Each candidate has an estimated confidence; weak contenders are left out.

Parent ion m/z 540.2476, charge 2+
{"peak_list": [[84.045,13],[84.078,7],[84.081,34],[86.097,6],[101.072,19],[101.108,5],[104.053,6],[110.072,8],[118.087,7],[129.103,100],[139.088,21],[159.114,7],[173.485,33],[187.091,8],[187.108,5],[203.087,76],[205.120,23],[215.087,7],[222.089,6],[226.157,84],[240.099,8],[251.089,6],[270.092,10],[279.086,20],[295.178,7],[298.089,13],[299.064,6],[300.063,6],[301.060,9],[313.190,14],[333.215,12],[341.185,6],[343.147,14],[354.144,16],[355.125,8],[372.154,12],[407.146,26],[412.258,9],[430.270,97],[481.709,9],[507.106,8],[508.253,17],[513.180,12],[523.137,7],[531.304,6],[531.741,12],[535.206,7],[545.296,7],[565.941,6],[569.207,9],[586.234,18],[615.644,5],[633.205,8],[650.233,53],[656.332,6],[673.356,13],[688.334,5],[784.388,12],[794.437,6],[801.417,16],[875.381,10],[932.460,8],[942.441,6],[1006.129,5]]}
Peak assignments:
m/z 118.09: y1
m/z 205.12: y2
m/z 333.22: y3
m/z 430.27: y4
m/z 545.30: y5
m/z 673.36: y6
m/z 801.42: y7
m/z 932.46: y8
m/z 279.09: b2
m/z 407.15: b3
m/z 535.21: b4
m/z 650.23: b5
m/z 875.38: b7
m/z 481.71: b8 2+
m/z 187.11: y2-H2O
m/z 412.26: y4-H2O
m/z 656.33: y6-NH3
m/z 784.39: y7-NH3
m/z 215.09: b2-CH4SO
m/z 343.15: b3-CH4SO
m/z 586.23: b5-CH4SO
m/z 633.21: b5-NH3
m/z 251.09: a2
m/z 508.25: precursor-CH4SO 2+
m/z 531.74: precursor-NH3 2+
m/z 295.18: internal PKS-H2O
m/z 313.19: internal PKS
m/z 341.19: internal DPK
m/z 372.15: internal QQD
m/z 84.05: imm. Q-NH3
m/z 84.08: imm. K-NH3
m/z 101.07: imm. Q
m/z 101.11: imm. K
m/z 104.05: imm. M
Peptide matches:
1) M(+15.99)MQQDPKSV (confidence 95%)
Calculated monoisotopic mass: 1078.4787 Da | Precursor error: +1.8 ppm | Intensity explained: 52% | Bond coverage: 8 of 8 | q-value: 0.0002 | Protein: Nuclear receptor coactivator 6 (NCOA6, Q14686) | Protein positions: 1038-1046 | Species: Homo sapiens | Observed mass: 1078.481 Da | Residues whose order the peaks leave open: none

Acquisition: The sample was taken from Homo sapiens. Sample conditions: run type: fraction series; strain: SK-N-MC expressing HLA-A*02:01; material: cells; health: Ewing sarcoma; treatment: interferon gamma; dose: 100 IU/mL; time: 24 h; extract: HLA class I peptides (bb7.2 immunoprecipitation); fraction: 9. Protease: none. The measurements used Orbitrap Fusion as the mass spectrometer and HCD for fragmentation.